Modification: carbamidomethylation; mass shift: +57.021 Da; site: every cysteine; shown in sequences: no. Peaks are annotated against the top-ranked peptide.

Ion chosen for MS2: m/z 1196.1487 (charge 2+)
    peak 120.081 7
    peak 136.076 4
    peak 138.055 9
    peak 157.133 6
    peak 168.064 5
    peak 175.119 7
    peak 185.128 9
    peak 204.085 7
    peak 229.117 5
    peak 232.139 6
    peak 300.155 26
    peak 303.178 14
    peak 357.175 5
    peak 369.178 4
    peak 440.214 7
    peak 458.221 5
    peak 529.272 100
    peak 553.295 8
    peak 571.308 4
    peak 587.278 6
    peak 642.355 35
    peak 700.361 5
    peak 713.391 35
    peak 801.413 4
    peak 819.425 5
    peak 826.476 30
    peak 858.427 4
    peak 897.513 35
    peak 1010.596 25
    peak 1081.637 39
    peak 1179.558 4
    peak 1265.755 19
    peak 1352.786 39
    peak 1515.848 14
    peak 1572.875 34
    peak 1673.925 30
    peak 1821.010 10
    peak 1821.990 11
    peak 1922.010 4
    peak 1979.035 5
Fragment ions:
529.272 → y5
1352.786 → y14
1081.637 → y11
713.391 → y7
642.355 → y6
897.513 → y9
1572.875 → y16
1673.925 → y17
826.476 → y8
300.155 → b3
1010.596 → y10
1265.755 → y13
303.178 → y3
1515.848 → y15
185.128 → b2
553.295 → b6-H2O
120.081 → imm F
175.119 → y1
157.133 → a2
232.139 → y2
700.361 → b7-H2O
229.117 → internal LD
819.425 → b8
571.308 → b6
801.413 → b8-H2O
858.427 → b9-H2O
1179.558 → b12-H2O
136.076 → imm Y
Top candidate: ALDLGTFTGYSALALALALPEAGR
Estimated confidence: firm
Close rivals: none close
Precursor error: -0.7 ppm
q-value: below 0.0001
Source protein: Catechol O-methyltransferase domain-containing protein 1 (Comtd1, Q8BIG7)
Taxon: Mus musculus

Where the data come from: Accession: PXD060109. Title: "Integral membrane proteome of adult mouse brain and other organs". The biological source of the sample is Mus musculus. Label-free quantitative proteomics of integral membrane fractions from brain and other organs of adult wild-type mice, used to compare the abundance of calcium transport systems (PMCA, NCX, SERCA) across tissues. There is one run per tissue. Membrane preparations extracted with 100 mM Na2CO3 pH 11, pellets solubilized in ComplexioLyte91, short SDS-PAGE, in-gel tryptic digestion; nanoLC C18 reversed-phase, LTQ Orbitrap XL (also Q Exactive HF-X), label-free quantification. Experimental condition: genotype: wild type; material: spleen; extract: integral membrane fraction (carbonate-extracted); time: adult. Digestion was done with trypsin.